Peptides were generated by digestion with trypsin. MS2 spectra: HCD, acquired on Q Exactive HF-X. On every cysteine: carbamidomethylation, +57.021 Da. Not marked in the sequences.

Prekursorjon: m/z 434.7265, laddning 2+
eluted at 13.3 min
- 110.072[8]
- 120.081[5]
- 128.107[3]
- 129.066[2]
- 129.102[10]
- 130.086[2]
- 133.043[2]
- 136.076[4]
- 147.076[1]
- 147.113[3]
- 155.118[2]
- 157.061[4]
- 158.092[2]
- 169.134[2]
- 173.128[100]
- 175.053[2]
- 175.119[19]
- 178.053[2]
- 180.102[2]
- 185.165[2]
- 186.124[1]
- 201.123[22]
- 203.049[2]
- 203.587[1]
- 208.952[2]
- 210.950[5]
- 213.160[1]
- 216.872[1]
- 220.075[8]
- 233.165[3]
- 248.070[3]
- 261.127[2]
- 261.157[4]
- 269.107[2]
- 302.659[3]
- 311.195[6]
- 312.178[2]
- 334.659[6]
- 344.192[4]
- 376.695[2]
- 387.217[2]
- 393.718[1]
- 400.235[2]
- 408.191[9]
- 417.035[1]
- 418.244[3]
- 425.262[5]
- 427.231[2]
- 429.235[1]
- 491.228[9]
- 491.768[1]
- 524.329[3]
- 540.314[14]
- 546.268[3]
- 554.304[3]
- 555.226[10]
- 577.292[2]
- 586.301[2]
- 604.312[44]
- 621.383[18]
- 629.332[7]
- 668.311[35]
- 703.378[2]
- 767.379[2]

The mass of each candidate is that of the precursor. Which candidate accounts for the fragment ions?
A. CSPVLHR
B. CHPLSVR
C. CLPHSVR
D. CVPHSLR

Answer: A
The counts of b and y ions that match are 7 for A, 1 for B, 1 for C and 1 for D.

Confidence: 0.99
Assigned peaks: immonium H at 110.072 | a1+ at 133.043 | y1-NH3+ at 158.092 | y1+ at 175.119 | a2+ at 220.075 | b2+ at 248.070 | y5++ at 311.195 | y2+ at 312.178 | y3+ at 425.262 | y4+ at 524.329 | y5+ at 621.383
Apparently also in the isolation window: TVLM(ox)M(ox)GGK/2 at m/z 434.72, with y1+ at 147.113 | b2+ at 201.123 | y3+ at 261.157 | y4+ at 408.191 | y5+ at 555.226 | y6+ at 668.311 | y7+ at 767.379